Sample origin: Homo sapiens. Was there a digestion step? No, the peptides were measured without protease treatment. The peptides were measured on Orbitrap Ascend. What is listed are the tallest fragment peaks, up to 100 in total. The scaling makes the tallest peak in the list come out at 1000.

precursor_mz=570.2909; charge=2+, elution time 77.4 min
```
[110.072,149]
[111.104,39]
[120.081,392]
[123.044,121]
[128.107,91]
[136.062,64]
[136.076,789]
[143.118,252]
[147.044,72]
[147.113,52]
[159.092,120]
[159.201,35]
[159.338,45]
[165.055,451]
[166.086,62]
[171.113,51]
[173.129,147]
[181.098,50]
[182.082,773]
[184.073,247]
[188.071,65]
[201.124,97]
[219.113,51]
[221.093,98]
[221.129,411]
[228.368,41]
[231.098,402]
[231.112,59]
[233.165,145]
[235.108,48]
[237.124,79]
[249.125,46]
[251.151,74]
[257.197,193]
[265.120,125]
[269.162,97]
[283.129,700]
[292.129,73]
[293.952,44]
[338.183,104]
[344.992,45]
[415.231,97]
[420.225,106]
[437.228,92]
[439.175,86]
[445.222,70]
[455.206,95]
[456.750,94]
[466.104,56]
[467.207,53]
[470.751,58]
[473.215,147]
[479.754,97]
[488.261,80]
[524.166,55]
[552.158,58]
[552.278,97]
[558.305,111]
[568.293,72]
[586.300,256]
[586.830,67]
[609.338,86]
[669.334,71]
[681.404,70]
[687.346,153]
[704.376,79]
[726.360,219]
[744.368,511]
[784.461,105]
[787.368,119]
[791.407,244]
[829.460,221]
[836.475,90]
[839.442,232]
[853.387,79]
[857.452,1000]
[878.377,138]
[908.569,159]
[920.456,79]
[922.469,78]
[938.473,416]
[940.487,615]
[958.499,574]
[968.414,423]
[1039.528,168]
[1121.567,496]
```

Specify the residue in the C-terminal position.
It is tyrosine (Y).

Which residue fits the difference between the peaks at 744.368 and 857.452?
Gap: 113.084 | Match: leucine or isoleucine (L/I) | Residue mass: 113.084

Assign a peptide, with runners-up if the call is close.
TFSHITGLTY
Estimated probability: 0.99

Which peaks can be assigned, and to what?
[(857.452, "b8"), (136.076, "imm(Y)"), (182.082, "y1"), (283.129, "y2"), (940.487, "b9-H2O"), (958.499, "b9"), (744.368, "b7"), (221.129, "a2"), (120.081, "imm(F)"), (586.300, "b5"), (143.118, "internal GL-CO"), (839.442, "b8-H2O"), (829.460, "a8"), (726.360, "b7-H2O"), (687.346, "b6"), (110.072, "imm(H)"), (473.215, "b4"), (265.120, "y2-H2O"), (558.305, "a5"), (420.225, "b8-H2O(2+)"), (338.183, "internal SHI"), (479.754, "b9(2+)"), (455.206, "b4-H2O"), (437.228, "y8-H2O(2+)"), (251.151, "internal HI"), (568.293, "b5-H2O"), (669.334, "b6-H2O"), (445.222, "a4"), (231.112, "b2-H2O"), (470.751, "b9-H2O(2+)"), (171.113, "internal GL"), (235.108, "internal FS"), (249.125, "b2")]

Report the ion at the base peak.
m/z: 857.452 | Ion: b8 | Description: the first 8 residues (TFSHITGL), charge 1+

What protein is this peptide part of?
Zinc finger protein 836 (ZNF836, Q6ZNA1), residues 730 to 739.

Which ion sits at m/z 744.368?
Peak at m/z 744.368, assigned b7: the first 7 residues (TFSHITG), charge 1+.